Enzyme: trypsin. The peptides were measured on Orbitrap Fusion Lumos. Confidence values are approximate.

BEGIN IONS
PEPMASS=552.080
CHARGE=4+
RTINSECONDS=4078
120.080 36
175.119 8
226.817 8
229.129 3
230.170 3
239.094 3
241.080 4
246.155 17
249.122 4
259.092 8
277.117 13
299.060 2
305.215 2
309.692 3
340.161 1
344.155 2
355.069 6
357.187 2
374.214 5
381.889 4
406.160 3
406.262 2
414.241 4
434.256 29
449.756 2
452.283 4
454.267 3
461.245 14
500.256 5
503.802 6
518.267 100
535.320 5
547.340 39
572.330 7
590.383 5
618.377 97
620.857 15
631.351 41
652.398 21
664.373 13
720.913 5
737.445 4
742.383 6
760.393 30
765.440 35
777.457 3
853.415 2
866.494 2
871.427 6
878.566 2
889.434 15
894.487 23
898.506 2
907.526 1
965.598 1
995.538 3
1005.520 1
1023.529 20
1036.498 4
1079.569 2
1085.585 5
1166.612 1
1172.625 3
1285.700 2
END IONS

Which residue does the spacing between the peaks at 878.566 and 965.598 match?
That is a gap of 87.032, so it matches serine (S) (residue mass 87.032).

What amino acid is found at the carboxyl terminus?
That is arginine (R).

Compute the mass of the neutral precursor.
2204.291 Da, calculated as (m/z − 1.00728) × 4.

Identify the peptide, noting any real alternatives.
(tmtpro)-FTVLISPHVNK(tmtpro)DAR
Probability correct: 99%

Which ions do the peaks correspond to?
[(175.12, "y1"), (246.16, "y2"), (907.53, "y5"), (454.27, "y5^2"), (503.80, "y6^2"), (572.33, "y7^2"), (381.89, "y7^3"), (620.86, "y8^2"), (414.24, "y8^3"), (664.37, "y9^2"), (720.91, "y10^2"), (777.46, "y11^2"), (452.28, "b1"), (652.40, "b3"), (878.57, "b5"), (965.60, "b6"), (229.13, "y2-NH3"), (344.16, "y3-NH3"), (535.32, "b2-H2O"), (120.08, "imm(F)"), (305.22, "tag ion")]
Probable second peptide in the scan: (tmtpro)-EIAFEELGSQAR, 3+, precursor 551.96. Ions: y3 374.21, y4 461.25, y5 518.27, b2 547.34, b3 618.38, y6 631.35, y7 760.39, b4 765.44, y8 889.43, b5 894.49, b6 1023.53, y9 1036.50